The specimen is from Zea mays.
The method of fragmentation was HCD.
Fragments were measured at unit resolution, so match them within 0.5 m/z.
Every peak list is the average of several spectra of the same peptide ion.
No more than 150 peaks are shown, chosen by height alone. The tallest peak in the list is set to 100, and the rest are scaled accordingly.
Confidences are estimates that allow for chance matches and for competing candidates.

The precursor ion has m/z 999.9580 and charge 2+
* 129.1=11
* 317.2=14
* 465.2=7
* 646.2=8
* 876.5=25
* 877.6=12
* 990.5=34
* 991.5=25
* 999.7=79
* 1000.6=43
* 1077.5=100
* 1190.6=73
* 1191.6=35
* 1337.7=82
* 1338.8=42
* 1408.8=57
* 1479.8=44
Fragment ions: y3 +AAR at 317.2, y8 at 876.5, y9 +N at 990.5, y10 +S at 1077.5, y11 +L at 1190.6, y12 +F at 1337.7, y13 +A at 1408.8, y14 +A at 1479.8, y8 isotope at 877.6, y11 isotope at 1191.6, y12 isotope at 1338.8
Putative peptide: SSGGAC(+57.02)AAFLSNYHTSAAAR
Assignment confidence: very likely
Modified residues: carbamidomethylation on C6 | Elemental formula: C83H127N27O29S